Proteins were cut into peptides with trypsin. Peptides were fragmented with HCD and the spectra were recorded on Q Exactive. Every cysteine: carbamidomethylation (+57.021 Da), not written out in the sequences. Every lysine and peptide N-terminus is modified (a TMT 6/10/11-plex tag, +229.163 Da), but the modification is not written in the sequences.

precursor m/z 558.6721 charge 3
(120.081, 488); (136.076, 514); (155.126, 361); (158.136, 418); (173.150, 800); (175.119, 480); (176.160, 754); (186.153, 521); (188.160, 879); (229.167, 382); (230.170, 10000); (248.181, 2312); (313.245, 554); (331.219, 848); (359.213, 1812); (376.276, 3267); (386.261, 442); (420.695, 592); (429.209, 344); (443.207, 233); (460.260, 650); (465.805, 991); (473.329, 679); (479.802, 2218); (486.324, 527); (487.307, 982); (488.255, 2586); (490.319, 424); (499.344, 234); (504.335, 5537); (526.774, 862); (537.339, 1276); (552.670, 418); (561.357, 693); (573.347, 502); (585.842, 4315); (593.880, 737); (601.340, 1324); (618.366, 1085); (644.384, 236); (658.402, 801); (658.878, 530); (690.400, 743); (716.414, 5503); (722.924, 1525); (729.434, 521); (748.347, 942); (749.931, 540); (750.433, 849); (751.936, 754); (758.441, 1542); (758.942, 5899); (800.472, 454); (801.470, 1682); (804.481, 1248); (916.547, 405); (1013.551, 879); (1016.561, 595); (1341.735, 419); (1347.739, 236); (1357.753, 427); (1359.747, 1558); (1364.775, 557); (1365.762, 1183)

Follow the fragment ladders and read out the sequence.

The precursor has m/z 558.6721 and charge 3+, which gives a neutral mass of 1672.994 Da.

y series read C-terminus first; origin at water plus a proton (19.018):
y1 376.276: +357.258 = K(+229.16)
y2 504.335: +128.059 = Q
y4 716.414: +212.079 = tentatively D + P, order unknown
Last y -> MH+ (whole peptide): 957.59 = an unassigned stretch

b series read N-terminus first; origin at a proton (1.007):
b1 359.213: +358.206 = E with the terminal +229.16
b2 488.255: +129.042 = E
b3 601.340: +113.085 = L/I

Joining the ladders at b 601.340 and y 716.414: 357.26 = K(+229.16)

Putting the steps together: EELK<gap 212.079>QK. This is not a full sequence. I and L are not distinguished.

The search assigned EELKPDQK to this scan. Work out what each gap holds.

The gap of 212.079 is PD, calculated 212.080.
The peptide's calculated mass is 1672.997 Da.

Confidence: 99%
Interpreted peaks: intact tag (230.170), y2 (504.335), y4 (716.414), b6^2 (585.842), y1 (376.276), b2 (488.255), b4^2 (479.802), b1 (359.213), b3 (601.340), y5^2 (537.339), y2-NH3 (487.307), a1 (331.219), y7^2 (658.402), y6^2 (593.880), a2 (460.260), y2-H2O (486.324), a3 (573.347), precursor-H2O^3 (552.670)